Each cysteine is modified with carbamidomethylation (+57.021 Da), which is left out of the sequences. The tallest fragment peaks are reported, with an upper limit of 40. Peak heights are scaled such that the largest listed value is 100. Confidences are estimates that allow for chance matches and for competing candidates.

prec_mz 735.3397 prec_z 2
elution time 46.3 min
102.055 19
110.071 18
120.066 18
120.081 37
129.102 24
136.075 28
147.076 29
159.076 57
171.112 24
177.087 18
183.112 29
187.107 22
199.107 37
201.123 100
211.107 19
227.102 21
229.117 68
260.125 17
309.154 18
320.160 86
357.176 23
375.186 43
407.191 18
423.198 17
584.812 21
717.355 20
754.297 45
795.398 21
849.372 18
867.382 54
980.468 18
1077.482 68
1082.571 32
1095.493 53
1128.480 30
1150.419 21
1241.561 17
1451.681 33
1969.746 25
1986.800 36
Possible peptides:
#1 EVISDEHGIDPTGT 99%
Calculated monoisotopic mass: 1468.6682 Da
Precursor mass error: -2.3 ppm
Bonds covered: 7 of 13
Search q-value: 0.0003
Precursor neutral mass: 1468.665 Da
Stretches of unproven order: E1-V2, S4-G8, P11-T12
Identified fragments:
102.055  a1
110.071  imm. H
120.066  y1
159.076  y2-18
171.112  int. GI
177.087  y2
199.107  int. PT
201.123  a2
211.107  b2-18
229.117  b2
260.125  y3-18
357.176  y4-18
375.186  y4
423.198  int. HGID
849.372  b8-18
867.382  b8
980.468  b9
1077.482  b10-18
1095.493  b10
1128.480  y11
1241.561  y12

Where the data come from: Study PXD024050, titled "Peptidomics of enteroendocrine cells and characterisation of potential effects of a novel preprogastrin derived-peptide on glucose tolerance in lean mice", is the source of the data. The material is from Mus musculus. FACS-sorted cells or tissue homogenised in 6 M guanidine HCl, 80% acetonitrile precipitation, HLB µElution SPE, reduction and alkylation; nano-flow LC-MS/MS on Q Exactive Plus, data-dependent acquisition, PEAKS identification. Measurement was carried out with no protease digestion.